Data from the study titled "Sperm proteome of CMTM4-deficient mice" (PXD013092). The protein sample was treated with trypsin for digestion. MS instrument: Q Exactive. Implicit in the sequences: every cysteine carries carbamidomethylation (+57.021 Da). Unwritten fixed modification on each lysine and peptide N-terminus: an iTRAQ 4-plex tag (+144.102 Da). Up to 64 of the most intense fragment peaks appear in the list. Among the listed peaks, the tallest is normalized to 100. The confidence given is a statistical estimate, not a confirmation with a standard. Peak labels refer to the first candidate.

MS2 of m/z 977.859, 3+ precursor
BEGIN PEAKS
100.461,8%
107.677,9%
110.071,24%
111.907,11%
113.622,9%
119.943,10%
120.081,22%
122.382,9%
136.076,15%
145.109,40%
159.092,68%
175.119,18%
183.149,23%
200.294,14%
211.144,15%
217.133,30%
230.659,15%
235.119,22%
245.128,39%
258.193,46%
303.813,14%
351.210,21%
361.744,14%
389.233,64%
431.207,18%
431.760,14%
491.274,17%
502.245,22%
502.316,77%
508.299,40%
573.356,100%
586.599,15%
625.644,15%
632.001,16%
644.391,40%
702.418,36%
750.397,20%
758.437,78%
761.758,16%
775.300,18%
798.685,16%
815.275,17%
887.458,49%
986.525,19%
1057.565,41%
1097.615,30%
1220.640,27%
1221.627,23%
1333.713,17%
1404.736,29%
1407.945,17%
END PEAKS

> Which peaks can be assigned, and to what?
y1+ +R at 175.119, y4+ +PHV at 508.299, y6+ +NQ at 750.397, y7+ +H at 887.458, y8+ +V at 986.525, y9+ +A at 1057.565, y11+ +LY at 1333.713, y12+ +A at 1404.736, b1+ +L at 258.193, b2+ +M at 389.233, b3+ +L at 502.316, b4+ +A at 573.356, b5+ +A at 644.391, b7+ +GG at 758.437, b10+ +PLE at 1097.615, y4-NH3+ at 491.274, int PL-CO at 183.149, int PL at 211.144, int PF-CO at 217.133, int PH at 235.119, int PF at 245.128, int PFW at 431.207, int PFWA at 502.245, immonium H at 110.071, immonium F at 120.081, immonium Y at 136.076, immonium W at 159.092, intact tag at 145.109

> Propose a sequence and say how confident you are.
LMLAAGGPLEPFWALYAVHNQPHVR [99%]

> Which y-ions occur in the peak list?
y1, y4, y6, y7, y8, y9, y11 and y12.

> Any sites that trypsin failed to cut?
No, none.